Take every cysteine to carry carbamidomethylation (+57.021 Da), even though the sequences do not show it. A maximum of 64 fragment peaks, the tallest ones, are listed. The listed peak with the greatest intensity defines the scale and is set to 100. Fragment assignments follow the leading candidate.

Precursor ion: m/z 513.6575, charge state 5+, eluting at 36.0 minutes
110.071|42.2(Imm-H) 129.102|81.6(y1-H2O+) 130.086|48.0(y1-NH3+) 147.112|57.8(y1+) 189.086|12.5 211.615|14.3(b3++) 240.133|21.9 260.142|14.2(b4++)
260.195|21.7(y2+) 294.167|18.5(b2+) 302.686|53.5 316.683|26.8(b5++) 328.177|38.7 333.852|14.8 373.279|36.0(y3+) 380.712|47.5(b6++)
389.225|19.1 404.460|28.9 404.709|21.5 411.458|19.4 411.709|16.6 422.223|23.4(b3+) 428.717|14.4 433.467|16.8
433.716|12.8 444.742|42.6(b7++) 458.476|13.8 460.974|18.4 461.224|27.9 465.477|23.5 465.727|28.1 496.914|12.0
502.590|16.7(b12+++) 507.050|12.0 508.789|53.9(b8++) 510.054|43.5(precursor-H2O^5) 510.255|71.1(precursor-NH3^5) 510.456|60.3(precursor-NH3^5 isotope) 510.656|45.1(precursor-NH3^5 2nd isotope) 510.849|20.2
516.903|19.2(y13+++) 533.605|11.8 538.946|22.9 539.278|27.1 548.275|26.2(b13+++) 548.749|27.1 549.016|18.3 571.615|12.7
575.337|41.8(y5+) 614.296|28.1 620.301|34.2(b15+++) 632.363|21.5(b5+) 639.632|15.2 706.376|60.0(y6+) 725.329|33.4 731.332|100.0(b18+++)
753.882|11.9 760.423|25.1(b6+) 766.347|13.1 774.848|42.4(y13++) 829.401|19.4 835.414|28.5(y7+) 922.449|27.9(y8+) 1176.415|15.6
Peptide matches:
  HRQPLQQKPYN(deam)NHSEMSDLLK (0.50)
  HRQPLQQKPYNN(deam)HSEMSDLLK (0.45)
The doubt is over which residue is modified.
Source protein: m7GpppN-mRNA hydrolase (DCP2, Q8IU60)

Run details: Sample organism: Homo sapiens. Enzyme used for proteolysis: trypsin. Fragmentation method: HCD.